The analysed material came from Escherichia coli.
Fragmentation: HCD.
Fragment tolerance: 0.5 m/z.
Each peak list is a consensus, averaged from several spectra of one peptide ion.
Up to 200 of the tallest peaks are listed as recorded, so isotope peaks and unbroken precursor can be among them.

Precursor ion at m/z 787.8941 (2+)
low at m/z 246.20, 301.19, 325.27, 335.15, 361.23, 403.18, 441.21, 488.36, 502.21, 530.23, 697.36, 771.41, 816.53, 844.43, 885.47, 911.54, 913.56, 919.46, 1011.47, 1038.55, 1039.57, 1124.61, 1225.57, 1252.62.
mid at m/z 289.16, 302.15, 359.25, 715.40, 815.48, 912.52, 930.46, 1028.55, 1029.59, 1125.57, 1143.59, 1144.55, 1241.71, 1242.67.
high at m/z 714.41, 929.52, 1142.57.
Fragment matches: y2 +AR 246.20 | y3 +L 359.25 | y4 +E 488.36 | y6 +PE 714.41 | y7 +T 815.48 | y8 +N 929.52 | y9 +V 1028.55 | y10 +N 1142.57 | y11 +V 1241.71 | y6-NH3 697.36 | y8-H2O 911.54 | y8-NH3 912.52 | y9-NH3 1011.47 | y10-H2O 1124.61 | y10-NH3 1125.57 | b5-NH3 530.23 | b8-NH3 844.43 | y6 isotope 715.40 | y7 isotope 816.53 | y8-NH3 isotope 913.56 | y8 isotope 930.46 | y9 isotope 1029.59 | y10 isotope 1143.59 | y11 isotope 1242.67
Match: DAFVNVNTPEELAR
Chance of being right: 99%
Modified residues: none
Formula: C68H107N19O24
Share of listed intensity explained: 82%
Backbone bonds with an ion: 9 of 13
Protein: Molybdenum cofactor guanylyltransferase (mobA, P32173)
Residues: 176-189
Residues whose order the peaks leave open: D1-F3, P9-E10, A13-R14